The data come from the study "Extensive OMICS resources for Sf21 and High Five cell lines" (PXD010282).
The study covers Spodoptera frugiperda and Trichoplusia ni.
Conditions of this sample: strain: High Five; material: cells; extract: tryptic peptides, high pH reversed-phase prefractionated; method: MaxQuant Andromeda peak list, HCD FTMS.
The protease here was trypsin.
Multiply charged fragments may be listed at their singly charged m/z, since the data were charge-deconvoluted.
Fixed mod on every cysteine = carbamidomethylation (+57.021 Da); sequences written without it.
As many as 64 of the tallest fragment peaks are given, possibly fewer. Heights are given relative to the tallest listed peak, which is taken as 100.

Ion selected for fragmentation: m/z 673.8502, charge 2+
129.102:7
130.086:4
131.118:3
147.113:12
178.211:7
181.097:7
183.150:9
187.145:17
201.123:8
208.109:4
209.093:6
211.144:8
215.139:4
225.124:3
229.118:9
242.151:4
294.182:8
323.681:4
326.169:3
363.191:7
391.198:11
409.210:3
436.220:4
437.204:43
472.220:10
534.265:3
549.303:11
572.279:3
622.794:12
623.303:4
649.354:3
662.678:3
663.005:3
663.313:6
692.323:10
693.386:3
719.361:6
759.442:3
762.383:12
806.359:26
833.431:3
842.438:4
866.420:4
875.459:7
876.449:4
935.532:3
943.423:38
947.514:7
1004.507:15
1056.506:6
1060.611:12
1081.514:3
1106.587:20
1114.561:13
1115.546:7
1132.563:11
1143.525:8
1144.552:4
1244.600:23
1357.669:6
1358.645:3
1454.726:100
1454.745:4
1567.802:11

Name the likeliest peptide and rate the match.
1. TLQELVEHYSK	99%

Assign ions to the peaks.
  129.102 y1-H2O
  130.086 y1-NH3
  147.113 y1
  187.145 a2
  215.139 b2
  326.169 b3-NH3
  534.265 y4
  663.313 y5
  762.383 y6
  875.459 y7
  1004.507 y8
  1114.561 y9-H2O
  1115.546 y9-NH3
  1132.563 y9

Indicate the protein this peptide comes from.
Tyrosine-protein kinase (LOC118265816, A0A9R0CZD8, Spodoptera frugiperda), residues 615 to 625 (shared; other genes: 2).

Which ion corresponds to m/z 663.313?
m/z 663.313 = y5; the last 5 residues (EHYSK), charge 1+.